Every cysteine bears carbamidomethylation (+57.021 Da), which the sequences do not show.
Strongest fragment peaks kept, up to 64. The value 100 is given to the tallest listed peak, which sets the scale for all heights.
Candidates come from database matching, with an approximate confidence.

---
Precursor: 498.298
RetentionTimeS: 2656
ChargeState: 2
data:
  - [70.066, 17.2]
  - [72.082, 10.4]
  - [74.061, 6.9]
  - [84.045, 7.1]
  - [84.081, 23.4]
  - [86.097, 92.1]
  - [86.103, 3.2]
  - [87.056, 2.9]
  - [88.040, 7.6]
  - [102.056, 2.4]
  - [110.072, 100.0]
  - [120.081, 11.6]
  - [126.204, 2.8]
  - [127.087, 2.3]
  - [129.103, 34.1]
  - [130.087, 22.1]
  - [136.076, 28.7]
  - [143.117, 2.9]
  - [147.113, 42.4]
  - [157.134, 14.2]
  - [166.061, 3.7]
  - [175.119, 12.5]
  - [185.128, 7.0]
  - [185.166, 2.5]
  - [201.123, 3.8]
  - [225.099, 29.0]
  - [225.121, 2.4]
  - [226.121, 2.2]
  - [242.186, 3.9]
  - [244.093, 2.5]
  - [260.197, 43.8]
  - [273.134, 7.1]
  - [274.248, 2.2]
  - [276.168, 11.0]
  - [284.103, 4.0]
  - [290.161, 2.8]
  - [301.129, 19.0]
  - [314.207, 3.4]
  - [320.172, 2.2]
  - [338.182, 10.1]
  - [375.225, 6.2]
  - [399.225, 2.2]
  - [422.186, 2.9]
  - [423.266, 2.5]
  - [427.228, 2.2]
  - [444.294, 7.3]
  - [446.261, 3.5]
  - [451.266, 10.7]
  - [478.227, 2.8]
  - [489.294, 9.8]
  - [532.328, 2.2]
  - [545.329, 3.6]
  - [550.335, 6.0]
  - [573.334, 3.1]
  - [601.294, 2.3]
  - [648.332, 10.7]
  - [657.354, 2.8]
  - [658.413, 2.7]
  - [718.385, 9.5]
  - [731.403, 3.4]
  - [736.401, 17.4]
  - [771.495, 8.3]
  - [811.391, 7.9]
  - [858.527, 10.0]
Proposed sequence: HSILVADLK - almost certain
Modified residues: none | Monoisotopic mass: 994.5811 Da | Organism: Drosophila melanogaster
Fragment matches: y1 at 147.113 | y2 at 260.197 | y3 at 375.225 | y4 at 446.261 | y5 at 545.329 | y6 at 658.413 | y7 at 771.495 | y8 at 858.527 | b2 at 225.099 | b3 at 338.182 | b4 at 451.266 | b5 at 550.335 | b7 at 736.401 | y1-H2O at 129.103 | y1-NH3 at 130.087 | y2-H2O at 242.186 | b3-H2O at 320.172 | b5-H2O at 532.328 | b7-H2O at 718.385 | precursor-H2O++ at 489.294 | SI internal at 201.123 | SIL internal at 314.207 | LVAD internal at 399.225 | imm(V) at 72.082 | imm(K-NH3) at 84.081 | imm(L/I) at 86.097 | imm(D) at 88.040 | imm(H) at 110.072

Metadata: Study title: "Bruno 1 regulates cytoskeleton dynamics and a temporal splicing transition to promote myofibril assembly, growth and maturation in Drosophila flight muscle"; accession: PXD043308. This sample is of Drosophila melanogaster origin. Sample conditions: material: flight muscle. Proteolysis: trypsin. The fragmentation method was HCD, and the measurements were made on Q Exactive HF.